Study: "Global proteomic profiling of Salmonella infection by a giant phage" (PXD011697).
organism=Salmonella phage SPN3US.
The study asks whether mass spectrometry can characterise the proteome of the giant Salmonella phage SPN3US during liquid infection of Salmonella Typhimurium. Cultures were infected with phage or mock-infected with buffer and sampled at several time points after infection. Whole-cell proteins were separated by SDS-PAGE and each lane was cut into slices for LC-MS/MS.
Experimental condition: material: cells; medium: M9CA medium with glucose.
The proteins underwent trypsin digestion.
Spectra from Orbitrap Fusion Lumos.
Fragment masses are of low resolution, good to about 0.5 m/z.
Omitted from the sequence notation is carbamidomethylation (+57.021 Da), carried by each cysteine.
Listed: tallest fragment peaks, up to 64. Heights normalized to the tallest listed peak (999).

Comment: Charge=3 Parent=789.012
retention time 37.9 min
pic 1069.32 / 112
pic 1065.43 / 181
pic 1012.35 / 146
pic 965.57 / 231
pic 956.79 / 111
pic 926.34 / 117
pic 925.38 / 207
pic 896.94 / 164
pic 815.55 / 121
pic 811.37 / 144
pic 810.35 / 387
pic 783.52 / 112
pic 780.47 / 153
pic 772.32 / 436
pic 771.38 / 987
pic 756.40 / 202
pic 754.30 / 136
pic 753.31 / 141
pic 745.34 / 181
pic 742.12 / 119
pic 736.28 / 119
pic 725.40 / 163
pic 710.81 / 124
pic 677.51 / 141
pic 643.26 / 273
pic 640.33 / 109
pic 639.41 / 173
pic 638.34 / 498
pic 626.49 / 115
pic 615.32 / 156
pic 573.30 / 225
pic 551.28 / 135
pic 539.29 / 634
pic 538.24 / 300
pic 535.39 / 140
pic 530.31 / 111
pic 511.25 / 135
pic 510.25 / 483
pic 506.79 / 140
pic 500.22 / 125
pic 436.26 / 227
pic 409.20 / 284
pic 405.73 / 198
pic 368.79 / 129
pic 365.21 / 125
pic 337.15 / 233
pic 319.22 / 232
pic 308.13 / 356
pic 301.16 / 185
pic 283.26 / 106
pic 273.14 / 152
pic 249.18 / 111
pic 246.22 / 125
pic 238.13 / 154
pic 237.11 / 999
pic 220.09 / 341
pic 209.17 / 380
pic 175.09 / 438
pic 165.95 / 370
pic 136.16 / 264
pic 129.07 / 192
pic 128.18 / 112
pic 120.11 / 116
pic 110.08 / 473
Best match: VHAQHYFSDD(-18.01)NGSDGDKTYAR, probability 50%; alternatively VHAQHYFSD(-18.01)DNGSDGDKTYAR, probability 30%; alternatively VHAQHYFS(-18.01)DDNGSDGDKTYAR, probability 10%
Peak annotations (top candidate):
- y1, 175.09
- y2, 246.22
- y3, 409.20
- y4, 510.25
- y5, 638.34
- y6, 753.31
- y7, 810.35
- y7 2+, 405.73
- y8, 925.38
- y9, 1012.35
- y9 2+, 506.79
- y10, 1069.32
- y10 2+, 535.39
- y14 2+, 742.12
- y15 2+, 815.55
- y16 2+, 896.94
- y17 2+, 965.57
- y19 2+, 1065.43
- b2, 237.11
- b3, 308.13
- b4, 436.26
- b5, 573.30
- b6, 736.28
- b6 2+, 368.79
- b12 2+, 677.51
- a2, 209.17
- Imm-H, 110.08
- Imm-F, 120.11
- Imm-Y, 136.16
- y4 isotope, 511.25
- y5 isotope, 639.41
- y7 isotope, 811.37
- y8 isotope, 926.34